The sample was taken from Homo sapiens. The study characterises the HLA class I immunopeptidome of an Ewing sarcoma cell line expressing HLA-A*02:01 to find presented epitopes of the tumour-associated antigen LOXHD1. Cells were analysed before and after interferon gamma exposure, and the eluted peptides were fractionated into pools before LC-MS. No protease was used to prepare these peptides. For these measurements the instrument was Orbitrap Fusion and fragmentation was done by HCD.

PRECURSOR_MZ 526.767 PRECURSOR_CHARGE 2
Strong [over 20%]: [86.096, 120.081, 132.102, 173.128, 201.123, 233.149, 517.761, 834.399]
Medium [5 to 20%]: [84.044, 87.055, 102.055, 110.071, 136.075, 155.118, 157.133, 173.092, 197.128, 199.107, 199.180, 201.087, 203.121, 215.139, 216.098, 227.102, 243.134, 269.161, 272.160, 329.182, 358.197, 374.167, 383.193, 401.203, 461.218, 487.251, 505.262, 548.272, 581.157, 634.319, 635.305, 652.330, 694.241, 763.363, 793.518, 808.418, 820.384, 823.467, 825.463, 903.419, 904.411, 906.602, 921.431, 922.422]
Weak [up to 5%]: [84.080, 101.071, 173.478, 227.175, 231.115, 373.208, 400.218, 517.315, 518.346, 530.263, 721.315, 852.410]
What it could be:
1) SLAEFSANTL, firm, 99%
Calculated monoisotopic mass: 1051.5186 Da | Matched intensity: 73% | Backbone bonds with an ion: 7 of 9 | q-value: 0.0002 | Protein: Zinc finger protein 40 (HIVEP1, P15822) | Protein positions: 1473-1482 | Measured neutral mass: 1051.519 Da
Labelled peaks: 132.102 -> y1 | 233.149 -> y2 | 505.262 -> y5 | 652.330 -> y6 | 852.410 -> y8 | 201.123 -> b2 | 272.160 -> b3 | 401.203 -> b4 | 548.272 -> b5 | 635.305 -> b6 | 820.384 -> b8 | 921.431 -> b9 | 215.139 -> y2-H2O | 329.182 -> y3-H2O | 400.218 -> y4-H2O | 487.251 -> y5-H2O | 634.319 -> y6-H2O | 763.363 -> y7-H2O | 834.399 -> y8-H2O | 383.193 -> b4-H2O | 530.263 -> b5-H2O | 903.419 -> b9-H2O | 904.411 -> b9-NH3 | 173.128 -> a2 | 373.208 -> a4 | 517.761 -> precursor-H2O²⁺ | 173.092 -> AE-CO internal | 201.087 -> AE internal | 216.098 -> NT internal | 374.167 -> SANT internal | 84.044 -> E-H2O immonium | 86.096 -> L/I immonium | 87.055 -> N immonium | 102.055 -> E immonium | 120.081 -> F immonium